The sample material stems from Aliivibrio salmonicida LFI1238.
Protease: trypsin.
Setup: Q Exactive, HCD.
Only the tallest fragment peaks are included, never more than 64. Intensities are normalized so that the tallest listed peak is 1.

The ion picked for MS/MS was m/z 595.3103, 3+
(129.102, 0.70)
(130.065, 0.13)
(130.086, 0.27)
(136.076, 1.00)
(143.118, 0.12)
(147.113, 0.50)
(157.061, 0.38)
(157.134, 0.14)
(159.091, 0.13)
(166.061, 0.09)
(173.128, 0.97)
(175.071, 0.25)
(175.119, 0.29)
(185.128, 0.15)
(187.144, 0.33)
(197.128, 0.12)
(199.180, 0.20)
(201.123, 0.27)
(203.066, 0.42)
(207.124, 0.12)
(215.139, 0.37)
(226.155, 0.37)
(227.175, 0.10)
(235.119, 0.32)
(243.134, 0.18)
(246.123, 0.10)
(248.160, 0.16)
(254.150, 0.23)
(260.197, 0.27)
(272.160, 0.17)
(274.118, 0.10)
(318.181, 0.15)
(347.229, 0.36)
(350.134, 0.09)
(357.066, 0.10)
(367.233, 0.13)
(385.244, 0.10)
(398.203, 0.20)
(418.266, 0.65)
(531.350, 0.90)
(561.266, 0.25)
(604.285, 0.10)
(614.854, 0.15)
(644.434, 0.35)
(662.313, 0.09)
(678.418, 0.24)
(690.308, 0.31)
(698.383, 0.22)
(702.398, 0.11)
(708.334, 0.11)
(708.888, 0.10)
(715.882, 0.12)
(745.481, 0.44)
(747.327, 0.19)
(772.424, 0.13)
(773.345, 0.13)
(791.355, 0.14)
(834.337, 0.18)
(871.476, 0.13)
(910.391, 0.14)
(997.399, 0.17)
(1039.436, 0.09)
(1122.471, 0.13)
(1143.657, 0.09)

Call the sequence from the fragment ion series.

Since the precursor at m/z 595.3103 has charge 3+, its neutral mass is 1782.909 Da.

We read the y series from the C-terminus, starting from water plus a proton (19.018):
y1 147.113: +128.095 = K
y2 260.197: +113.084 = L/I
y3 347.229: +87.032 = S
y4 418.266: +71.037 = A
y5 531.350: +113.084 = L/I
y6 644.434: +113.084 = L/I
y7 745.481: +101.047 = T
Subtracting the last y ion from MH+: 1038.44 = an unassigned stretch

From the N-terminus, the b series, with one proton (1.007) as its origin:
b2 203.066: +202.059 = possibly A + M, or D + S (order not shown)
b3 350.134: +147.068 = F
b ion 747.327: +397.193 = an unassigned stretch
b ion 910.391: +163.064 = Y
b ion 1039.436: +129.045 = E

The steps fix <202.059>F<397.193>YETLLASLK, where a mass stands for residues that they leave open. L stands for leucine or isoleucine, which have the same mass.

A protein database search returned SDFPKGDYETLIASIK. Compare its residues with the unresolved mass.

- SD: calculated 202.059, observed 202.059
- PKGD: calculated 397.196, observed 397.193
Calculated mass 1782.904 Da; observed 1782.909 Da.

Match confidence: 99%
Labelled peaks: y1 = 147.113, y2 = 260.197, y3 = 347.229, y4 = 418.266, y5 = 531.350, y6 = 644.434, y7 = 745.481, b2 = 203.066, b3 = 350.134, b7 = 747.327, b8 = 910.391, b9 = 1039.436, y1-H2O = 129.102, y1-NH3 = 130.086, y4-NH3^2+ = 201.123, y13-H2O^2+ = 708.888, b10-H2O = 1122.471, a2 = 175.071, IA-CO internal = 157.134, IA internal = 185.128, TL-CO internal = 187.144, TL-H2O internal = 197.128, LI-CO internal = 199.180, TL internal = 215.139, PK internal = 226.155, LI internal = 227.175, IAS-H2O internal = 254.150, IAS internal = 272.160, LIAS internal = 385.244, PKGD internal = 398.203, PKGDY internal = 561.266, PKGDYE internal = 690.308, Y immonium = 136.076